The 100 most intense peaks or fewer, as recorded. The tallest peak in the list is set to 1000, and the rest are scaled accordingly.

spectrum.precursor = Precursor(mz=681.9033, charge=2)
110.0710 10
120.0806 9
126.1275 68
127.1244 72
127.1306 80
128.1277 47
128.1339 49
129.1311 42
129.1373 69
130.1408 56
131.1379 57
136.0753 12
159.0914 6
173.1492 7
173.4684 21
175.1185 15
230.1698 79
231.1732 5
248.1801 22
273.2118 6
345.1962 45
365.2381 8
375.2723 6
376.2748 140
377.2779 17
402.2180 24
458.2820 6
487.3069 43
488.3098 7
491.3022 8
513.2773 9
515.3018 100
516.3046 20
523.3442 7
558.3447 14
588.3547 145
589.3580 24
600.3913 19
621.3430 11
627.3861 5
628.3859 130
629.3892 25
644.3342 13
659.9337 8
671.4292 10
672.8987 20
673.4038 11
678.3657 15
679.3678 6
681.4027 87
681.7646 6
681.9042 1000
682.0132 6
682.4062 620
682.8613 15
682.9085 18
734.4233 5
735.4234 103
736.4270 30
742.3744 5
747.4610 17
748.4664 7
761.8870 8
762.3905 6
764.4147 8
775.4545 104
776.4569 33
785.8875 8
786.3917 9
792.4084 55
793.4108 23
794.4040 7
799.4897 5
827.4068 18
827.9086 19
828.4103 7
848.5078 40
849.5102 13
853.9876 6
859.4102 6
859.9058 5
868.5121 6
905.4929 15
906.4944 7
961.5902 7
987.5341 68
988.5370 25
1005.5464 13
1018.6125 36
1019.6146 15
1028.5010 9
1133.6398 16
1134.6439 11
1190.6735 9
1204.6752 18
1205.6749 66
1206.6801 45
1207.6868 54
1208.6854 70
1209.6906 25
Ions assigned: 120.0806 imm(F) | 126.1275 reporter ion | 127.1244 reporter ion | 127.1306 reporter ion | 128.1277 reporter ion | 128.1339 reporter ion | 129.1311 reporter ion | 129.1373 reporter ion | 130.1408 reporter ion | 131.1379 reporter ion | 230.1698 cleaved tag | 231.1732 cleaved tag iso1 | 345.1962 b1 | 376.2748 y1 | 377.2779 y1 iso1 | 402.2180 b2 | 487.3069 a3 | 488.3098 a3 iso1 | 491.3022 y2 | 515.3018 b3 | 516.3046 b3 iso1 | 588.3547 y3 | 589.3580 y3 iso1 | 600.3913 a4 | 628.3859 b4 | 629.3892 b4 iso1 | 672.8987 parent-H2O^2 | 673.4038 parent-H2O^2 iso1 | 681.9042 parent^2 | 682.4062 parent^2 iso1 | 682.9085 parent^2 iso2 | 735.4234 y4 | 736.4270 y4 iso1 | 747.4610 a5 | 748.4664 a5 iso1 | 775.4545 b5 | 776.4569 b5 iso1 | 848.5078 y5 | 849.5102 y5 iso1 | 961.5902 y6 | 987.5341 b7 | 988.5370 b7 iso1 | 1018.6125 y7 | 1019.6146 y7 iso1
Candidate: (tmt)-DGLIFPDK(tmt)
Match confidence: confident
Next best: n/a
Modifications: a TMT 6/10/11-plex tag on the N-terminus and a TMT 6/10/11-plex tag on K8
Precursor mass error: -2.9 ppm
Share of listed intensity explained: 80%
Protein match: type I protein arginine methyltransferase (CTHT_0052770, G0SDS0)
Taxon: Chaetomium thermophilum
Order not shown by the fragments: none

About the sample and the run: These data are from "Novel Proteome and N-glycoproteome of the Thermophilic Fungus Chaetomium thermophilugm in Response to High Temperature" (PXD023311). The specimen is from Thermochaetoides thermophila. Protease: trypsin. The spectra come from Q Exactive Plus, and fragmentation was by HCD.